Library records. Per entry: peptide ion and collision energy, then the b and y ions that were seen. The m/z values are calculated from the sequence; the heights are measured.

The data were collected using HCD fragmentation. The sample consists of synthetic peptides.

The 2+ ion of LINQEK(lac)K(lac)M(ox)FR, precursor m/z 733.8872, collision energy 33
<pre>
175.119: 34 = y1+
227.175: 43 = b2+
322.187: 20 = y2+
341.218: 7 = b3+
435.231: 6 = y5++
469.223: 26 = y3+
563.782: 5 = y7++
620.803: 28 = y8++
669.339: 44 = y4+
677.345: 11 = y9++
869.455: 45 = y5+
998.498: 52 = y6+
1126.556: 20 = y7+
1240.599: 100 = y8+
</pre>

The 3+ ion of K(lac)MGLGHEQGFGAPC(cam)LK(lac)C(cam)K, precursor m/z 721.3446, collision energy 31
<pre>
147.113: 100 = y1+
332.164: 45 = b2+
348.679: 7 = b6++
389.185: 95 = b3+
413.200: 12 = b7++
505.740: 7 = b9++
507.260: 19 = y3+
579.274: 12 = b10++
605.291: 2 = y10++
607.785: 25 = b11++
620.344: 35 = y4+
643.303: 10 = b12++
669.321: 5 = y11++
696.350: 20 = b6+
780.374: 4 = y5+
802.371: 12 = y13++
825.392: 6 = b7+
953.451: 14 = b8+
1010.472: 25 = b9+
1157.541: 10 = b10+
1214.562: 24 = b11+
1285.599: 36 = b12+
</pre>

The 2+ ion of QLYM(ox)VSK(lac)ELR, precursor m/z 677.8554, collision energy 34
<pre>
175.119: 100 = y1+
242.150: 14 = b2+
288.203: 69 = y2+
405.213: 7 = b3+
417.246: 12 = y3+
617.362: 16 = y4+
704.394: 67 = y5+
803.462: 64 = y6+
950.498: 18 = y7+
1113.561: 28 = y8+
</pre>

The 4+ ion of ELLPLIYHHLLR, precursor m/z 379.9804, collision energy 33
<pre>
175.119: 23 = y1+
243.134: 14 = b2+
269.677: 28 = y4++
288.203: 16 = y2+
338.206: 67 = y5++
356.218: 4 = b3+
387.901: 8 = y9+++
401.287: 37 = y3+
419.738: 33 = y6++
453.271: 4 = b4+
476.280: 18 = y7++
532.822: 15 = y8++
538.346: 100 = y4+
581.348: 3 = y9++
675.405: 35 = y5+
838.468: 26 = y6+
951.552: 8 = y7+
1064.636: 1 = y8+
</pre>

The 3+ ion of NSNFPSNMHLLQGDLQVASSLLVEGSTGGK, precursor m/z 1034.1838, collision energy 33
<pre>
147.113: 95 = y1+
181.605: 100 = y4++
202.082: 99 = b2+
261.156: 30 = y3+
316.125: 48 = b3+
362.203: 39 = y4+
463.194: 48 = b4+
506.257: 68 = y6+
635.299: 70 = y7+
734.368: 79 = y8+
847.452: 77 = y9+
960.536: 28 = y10+
1047.568: 34 = y11+
1134.600: 67 = y12+
1205.637: 88 = y13+
1304.706: 27 = y14+
</pre>